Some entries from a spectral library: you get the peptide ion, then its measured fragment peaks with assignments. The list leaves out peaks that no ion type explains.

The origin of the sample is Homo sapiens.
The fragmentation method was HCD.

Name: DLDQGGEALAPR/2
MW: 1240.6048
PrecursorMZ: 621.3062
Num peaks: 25
86.097 25 imm L/I
88.040 9 a1
101.071 24 imm Q
102.055 5 imm E
175.118 20 y1
187.071 4 internal GE
201.123 100 a2
216.098 2 internal DQ-CO
229.118 44 b2
244.092 36 internal DQ
255.145 6 y2-NH3
272.171 34 y2
343.207 45 y3
344.144 14 b3
357.175 4 internal LDQ
440.734 11 y9-H2O²⁺
456.293 17 y4
472.200 5 b4
527.329 29 y5
656.367 8 y6
713.393 21 y7
770.412 76 y8
881.444 13 y9-NH3
898.473 18 y9
1013.499 21 y10
Conf.: 99%